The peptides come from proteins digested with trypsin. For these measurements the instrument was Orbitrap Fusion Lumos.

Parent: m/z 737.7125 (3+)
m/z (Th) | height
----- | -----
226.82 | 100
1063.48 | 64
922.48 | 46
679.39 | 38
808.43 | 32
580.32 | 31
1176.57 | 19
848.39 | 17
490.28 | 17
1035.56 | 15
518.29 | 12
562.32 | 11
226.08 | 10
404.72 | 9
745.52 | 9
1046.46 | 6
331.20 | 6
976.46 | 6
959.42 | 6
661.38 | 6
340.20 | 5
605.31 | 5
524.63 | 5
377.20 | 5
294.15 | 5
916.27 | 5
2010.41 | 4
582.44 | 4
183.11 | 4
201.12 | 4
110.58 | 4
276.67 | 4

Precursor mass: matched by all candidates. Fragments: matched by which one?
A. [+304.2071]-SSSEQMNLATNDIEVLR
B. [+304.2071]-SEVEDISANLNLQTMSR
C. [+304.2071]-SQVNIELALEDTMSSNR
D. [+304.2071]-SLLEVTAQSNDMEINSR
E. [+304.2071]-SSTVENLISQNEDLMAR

Candidate E: [+304.2071]-SSTVENLISQNEDLMAR. Matched fragment ions of the b and y series: 0 for A, 0 for B, 0 for C, 0 for D and 12 for E.

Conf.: 99%
Fragment assignments: 183.11 = int. TV-H2O; 201.12 = int. TV; 377.20 = y3; 490.28 = y4; 562.32 = b3-H2O; 580.32 = b3; 605.31 = y5; 661.38 = b4-H2O; 679.39 = b4; 808.43 = b5; 848.39 = y7; 922.48 = b6; 959.42 = y8-NH3; 976.46 = y8; 1035.56 = b7; 1046.46 = y9-NH3; 1063.48 = y9; 1176.57 = y10